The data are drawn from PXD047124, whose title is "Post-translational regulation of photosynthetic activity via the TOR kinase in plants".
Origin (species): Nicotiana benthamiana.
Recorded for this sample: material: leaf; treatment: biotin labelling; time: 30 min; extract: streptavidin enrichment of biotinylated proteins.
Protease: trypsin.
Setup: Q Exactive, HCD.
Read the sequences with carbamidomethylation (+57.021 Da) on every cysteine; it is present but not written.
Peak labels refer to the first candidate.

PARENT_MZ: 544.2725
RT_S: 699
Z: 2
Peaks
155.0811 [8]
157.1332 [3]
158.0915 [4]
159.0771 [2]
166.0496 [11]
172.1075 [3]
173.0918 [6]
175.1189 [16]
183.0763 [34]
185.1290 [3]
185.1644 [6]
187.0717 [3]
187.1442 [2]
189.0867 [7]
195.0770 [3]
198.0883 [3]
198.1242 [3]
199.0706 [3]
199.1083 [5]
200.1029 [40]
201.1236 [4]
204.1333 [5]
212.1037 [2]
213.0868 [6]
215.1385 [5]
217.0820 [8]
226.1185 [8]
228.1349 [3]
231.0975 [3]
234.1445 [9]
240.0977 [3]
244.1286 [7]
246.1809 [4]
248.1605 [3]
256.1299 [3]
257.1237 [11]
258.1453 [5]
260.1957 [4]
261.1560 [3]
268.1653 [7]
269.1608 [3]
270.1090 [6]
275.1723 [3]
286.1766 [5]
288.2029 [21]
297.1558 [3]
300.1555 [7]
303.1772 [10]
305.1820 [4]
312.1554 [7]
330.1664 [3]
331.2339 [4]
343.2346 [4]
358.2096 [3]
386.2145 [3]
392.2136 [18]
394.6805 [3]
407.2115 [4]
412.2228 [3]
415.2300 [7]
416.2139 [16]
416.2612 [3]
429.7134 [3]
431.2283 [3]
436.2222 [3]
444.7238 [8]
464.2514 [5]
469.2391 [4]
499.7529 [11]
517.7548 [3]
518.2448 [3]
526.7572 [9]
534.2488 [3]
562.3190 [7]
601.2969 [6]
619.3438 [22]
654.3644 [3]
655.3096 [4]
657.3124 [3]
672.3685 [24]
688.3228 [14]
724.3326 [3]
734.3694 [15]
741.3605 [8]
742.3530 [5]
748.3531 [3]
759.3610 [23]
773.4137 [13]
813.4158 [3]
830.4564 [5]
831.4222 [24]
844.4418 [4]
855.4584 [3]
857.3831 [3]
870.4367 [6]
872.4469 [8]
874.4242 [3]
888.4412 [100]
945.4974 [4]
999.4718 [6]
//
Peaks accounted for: y2 at 234.1445, y3 at 305.1820, y4 at 392.2136, y6 at 562.3190, y7 at 619.3438, y8 at 734.3694, y9 at 831.4222, y9++ at 416.2139, y10 at 888.4412, y10++ at 444.7238, b2 at 200.1029, b3 at 257.1237, y9-H2O at 813.4158, y9-H2O++ at 407.2115, y10-H2O at 870.4367, y11-NH3 at 999.4718, y11-H2O++ at 499.7529, b2-NH3 at 183.0763, b3-NH3 at 240.0977, a2 at 172.1075, internal GP at 155.0811, internal SA at 159.0771, internal IS at 201.1236, internal PD at 213.0868, internal GGI at 228.1349, internal GIS at 258.1453, internal GPD at 270.1090
Interpretation: AQGPDGGISASK
Match confidence: 99%
Mods: none
Molecular formula: C44H74N14O18
Monoisotopic mass: 1086.5306 Da
Precursor error: -0.1 ppm
Explained intensity: 48%
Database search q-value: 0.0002
Measured neutral mass: 1086.530 Da